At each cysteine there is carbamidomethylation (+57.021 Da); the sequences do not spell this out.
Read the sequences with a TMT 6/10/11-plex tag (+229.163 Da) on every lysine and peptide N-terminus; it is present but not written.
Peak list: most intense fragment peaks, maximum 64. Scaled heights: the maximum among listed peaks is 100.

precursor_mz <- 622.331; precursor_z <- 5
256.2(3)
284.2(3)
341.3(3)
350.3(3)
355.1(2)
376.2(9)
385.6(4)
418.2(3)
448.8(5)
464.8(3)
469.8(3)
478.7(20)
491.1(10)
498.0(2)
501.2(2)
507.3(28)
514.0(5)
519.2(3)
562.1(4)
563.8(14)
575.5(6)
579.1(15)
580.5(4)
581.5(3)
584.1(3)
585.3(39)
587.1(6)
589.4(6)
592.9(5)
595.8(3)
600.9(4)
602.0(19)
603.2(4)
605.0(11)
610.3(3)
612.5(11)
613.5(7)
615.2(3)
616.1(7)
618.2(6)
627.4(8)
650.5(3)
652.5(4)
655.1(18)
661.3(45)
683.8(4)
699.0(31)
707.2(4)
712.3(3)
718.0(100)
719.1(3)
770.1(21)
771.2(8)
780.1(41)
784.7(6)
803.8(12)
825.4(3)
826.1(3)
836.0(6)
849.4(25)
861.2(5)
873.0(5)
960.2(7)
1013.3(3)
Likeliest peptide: EAATPAWGLEQRPGAAERPEAGAADK
Confidence in the match: 99%
Formula: C129[13C]8H217N37[15N]2O43; Calculated mass: 3106.6202 Da; Intensity explained: 62%; Backbone bonds with an ion: 11 of 25; Neutral mass: 3106.619 Da; Residues the ladder does not order: E1-A3, E10-R12, P13-A23
Fragment annotation: y1 = 376.2, b7^2 = 478.7, y2 = 491.1, b3 = 501.2, b8^2 = 507.3, y3 = 562.1, b9^2 = 563.8, b4-18 = 584.1, b4 = 602.0, b4 13C = 603.2, y4-18 = 615.2, y17^3 = 661.3, y18^3 or b5 = 699.0, y19^3 = 718.0, b6 = 770.1, b6 13C = 771.2, y20^3 = 780.1, y14^2 = 784.7, y21^3 = 803.8, b23^3 = 849.4, b8 = 1013.3

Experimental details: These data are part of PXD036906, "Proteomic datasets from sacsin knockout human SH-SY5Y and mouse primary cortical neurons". The sample was taken from Mus musculus. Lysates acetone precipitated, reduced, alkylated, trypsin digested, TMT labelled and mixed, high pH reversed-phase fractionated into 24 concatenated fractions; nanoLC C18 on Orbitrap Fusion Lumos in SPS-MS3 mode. Digestion: trypsin. The data were collected using CID fragmentation. Fragment m/z values are accurate only to about 0.5.